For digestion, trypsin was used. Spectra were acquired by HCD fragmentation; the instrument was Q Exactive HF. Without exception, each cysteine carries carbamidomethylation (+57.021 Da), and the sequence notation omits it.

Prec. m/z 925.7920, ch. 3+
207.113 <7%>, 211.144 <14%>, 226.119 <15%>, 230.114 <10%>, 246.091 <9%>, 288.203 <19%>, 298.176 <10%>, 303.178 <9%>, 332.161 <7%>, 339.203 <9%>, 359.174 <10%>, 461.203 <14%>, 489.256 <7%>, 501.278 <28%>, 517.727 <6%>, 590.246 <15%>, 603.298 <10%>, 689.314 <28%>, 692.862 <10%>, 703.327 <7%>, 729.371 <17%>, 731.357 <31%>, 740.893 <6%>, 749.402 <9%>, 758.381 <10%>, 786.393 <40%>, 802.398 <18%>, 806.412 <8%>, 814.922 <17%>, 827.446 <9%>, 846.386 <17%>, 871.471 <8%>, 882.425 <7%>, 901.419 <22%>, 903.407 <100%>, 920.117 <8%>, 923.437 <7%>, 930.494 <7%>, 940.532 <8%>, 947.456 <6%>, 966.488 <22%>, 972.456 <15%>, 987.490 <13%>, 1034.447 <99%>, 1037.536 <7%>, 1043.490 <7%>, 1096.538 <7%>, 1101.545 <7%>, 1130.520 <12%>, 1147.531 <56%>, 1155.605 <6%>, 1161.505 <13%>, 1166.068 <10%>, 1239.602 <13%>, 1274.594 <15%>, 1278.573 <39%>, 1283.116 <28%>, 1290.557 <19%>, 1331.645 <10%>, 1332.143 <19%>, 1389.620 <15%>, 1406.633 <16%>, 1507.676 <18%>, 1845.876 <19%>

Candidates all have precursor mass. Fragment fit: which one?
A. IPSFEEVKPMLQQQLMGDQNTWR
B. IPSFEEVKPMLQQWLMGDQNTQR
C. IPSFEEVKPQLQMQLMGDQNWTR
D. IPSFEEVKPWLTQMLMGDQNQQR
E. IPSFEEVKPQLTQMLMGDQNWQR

Option E. For the b and y ions, the match counts are 13 for A, 14 for B, 15 for C, 14 for D and 29 for E.

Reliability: 0.99
Fragment assignments: b2 211.144 | PQ internal 226.119 | TQ internal 230.114 | b3 298.176 | y2 303.178 | PSF internal 332.161 | PQL internal 339.203 | PSFE internal 461.203 | y3 489.256 | y8²⁺ 517.727 | PSFEE internal 590.246 | y4 603.298 | PSFEEV internal 689.314 | b6 703.327 | y5 731.357 | b13-NH3²⁺ 740.893 | b13²⁺ 749.402 | b7 802.398 | b14-NH3²⁺ 806.412 | b14²⁺ 814.922 | y6 846.386 | b15²⁺ 871.471 | y7 903.407 | p-NH3³⁺ 920.117 | y15²⁺ 923.437 | b8 930.494 | y16²⁺ 987.490 | y8 1034.447 | y18²⁺ 1101.545 | y9 1147.531 | b10 1155.605 | y19²⁺ 1166.068 | y20²⁺ 1239.602 | y21-NH3²⁺ 1274.594 | y10 1278.573 | y21²⁺ 1283.116 | y22²⁺ 1331.645 | y22²⁺ M+1 1332.143 | y11 1406.633 | y12 1507.676 | y15 1845.876
Likely interfering peptide: NMITGAAQMDGAILVCSAADGPMPQTR/3 at m/z 926.10, with b2 246.091 | b3 359.174 | y4 501.278 | y6 729.371 | y7 786.393 | y8 901.419 | y9 972.456 | y10 1043.490 | y11 1130.520 | b12 1161.505 | y12 1290.557 | y13 1389.620